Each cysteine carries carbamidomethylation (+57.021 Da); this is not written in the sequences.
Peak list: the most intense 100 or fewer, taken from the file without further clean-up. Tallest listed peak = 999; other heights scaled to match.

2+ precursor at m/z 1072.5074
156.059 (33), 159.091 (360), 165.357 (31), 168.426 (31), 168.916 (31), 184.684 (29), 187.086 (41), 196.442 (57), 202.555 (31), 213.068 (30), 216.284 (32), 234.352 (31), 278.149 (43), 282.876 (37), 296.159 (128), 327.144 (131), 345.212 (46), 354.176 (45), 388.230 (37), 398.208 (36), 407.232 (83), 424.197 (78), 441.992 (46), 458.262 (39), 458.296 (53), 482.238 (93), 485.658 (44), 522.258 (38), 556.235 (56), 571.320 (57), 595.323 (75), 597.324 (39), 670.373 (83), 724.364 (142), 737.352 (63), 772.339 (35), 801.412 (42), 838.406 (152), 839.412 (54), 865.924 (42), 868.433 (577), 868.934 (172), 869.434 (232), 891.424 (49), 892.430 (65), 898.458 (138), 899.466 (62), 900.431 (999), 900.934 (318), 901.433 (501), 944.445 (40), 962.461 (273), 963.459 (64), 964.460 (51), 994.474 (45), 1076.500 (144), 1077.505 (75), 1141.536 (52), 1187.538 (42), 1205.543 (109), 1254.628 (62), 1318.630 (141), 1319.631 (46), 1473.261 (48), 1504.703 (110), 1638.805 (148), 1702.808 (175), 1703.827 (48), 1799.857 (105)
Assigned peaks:
mz,ion
407.23,y3
522.26,y4
962.46,y8
1076.50,y9
1205.54,y10
1318.63,y11
1504.70,y12
1702.81,y14
1799.86,y15
900.43,y15^2
458.26,y4-CH4SO
801.41,y7-CH4SO
898.46,y8-CH4SO
944.45,y8-H2O
1187.54,y10-H2O
1254.63,y11-CH4SO
1638.81,y14-CH4SO
868.43,y15-CH4SO^2
891.42,y15-H2O^2
327.14,b3-H2O
424.20,b4-H2O
278.15,int PPT-H2O
296.16,int PPT
482.24,int WPPT
556.24,int PR[Deamidated]GED
595.32,int PPTWL
724.36,int PPTWLE
159.09,imm(W)
868.93,y15-CH4SO^2 13C
869.43,y15-CH4SO^2 13C2
899.47,y8-CH4SO 13C
900.93,y15^2 13C
901.43,y15^2 13C2
963.46,y8 13C
964.46,y8 13C2
1077.51,y9 13C
1319.63,y11 13C
Top candidate: ASWPPTWLENPR[Deamidated]GEDIM[Oxidation]K - 0.90
Theoretical neutral mass: 2143.0044 Da
Precursor error: -2.0 ppm
Share of listed intensity explained: 80%
Bonds covered: 9 of 17
Protein match: Glutathione S-transferase rho (LOC115579343, A0A671U273)
Residues: 277-294
Stretches of unproven order: A1-W3, P5-T6, P11-E14, I16-K18

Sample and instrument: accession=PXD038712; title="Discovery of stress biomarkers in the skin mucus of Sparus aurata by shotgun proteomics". Origin (species): Sparus aurata. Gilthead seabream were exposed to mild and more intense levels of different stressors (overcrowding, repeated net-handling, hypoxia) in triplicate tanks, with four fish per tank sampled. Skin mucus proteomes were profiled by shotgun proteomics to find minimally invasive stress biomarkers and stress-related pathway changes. Recorded for this sample: material: skin mucus; treatment: hypoxia. Digestion of the proteins employed trypsin. Instrument used: Q Exactive.